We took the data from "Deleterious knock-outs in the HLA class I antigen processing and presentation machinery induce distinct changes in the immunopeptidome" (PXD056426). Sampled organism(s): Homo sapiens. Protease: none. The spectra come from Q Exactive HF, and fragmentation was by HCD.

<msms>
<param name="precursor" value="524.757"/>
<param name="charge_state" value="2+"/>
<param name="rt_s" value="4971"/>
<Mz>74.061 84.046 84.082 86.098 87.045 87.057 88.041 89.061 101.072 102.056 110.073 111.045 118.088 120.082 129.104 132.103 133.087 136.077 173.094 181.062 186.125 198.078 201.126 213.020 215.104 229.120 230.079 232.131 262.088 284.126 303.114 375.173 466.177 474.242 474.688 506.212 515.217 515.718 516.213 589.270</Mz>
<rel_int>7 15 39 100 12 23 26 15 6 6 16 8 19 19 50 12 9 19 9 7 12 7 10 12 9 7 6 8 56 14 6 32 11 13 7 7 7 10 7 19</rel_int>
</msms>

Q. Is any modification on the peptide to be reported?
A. Yes, the following: oxidation on M2.

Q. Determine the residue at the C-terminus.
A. V (valine).

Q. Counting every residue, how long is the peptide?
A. Number of residues: 9.

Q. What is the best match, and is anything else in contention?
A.
- NM[Oxidation]IVDLDNV 0.99

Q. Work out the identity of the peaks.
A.
- 118.088: y1
- 232.131: y2
- 262.088: b2
- 375.173: b3
- 474.242: b4
- 589.270: b5
- 215.104: y2-NH3
- 87.057: a1
- 201.126: internal DL-CO
- 229.120: internal DL
- 230.079: internal DN
- 86.098: imm(L/I)
- 88.041: imm(D)

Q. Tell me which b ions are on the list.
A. b2, b3, b4 and b5.

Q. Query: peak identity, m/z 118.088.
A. The signal at m/z 118.088 is annotated y1: the last residue (V), charge 1+.

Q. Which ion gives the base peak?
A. Peak at m/z 86.098, assigned imm(L/I): the immonium ion of leucine or isoleucine.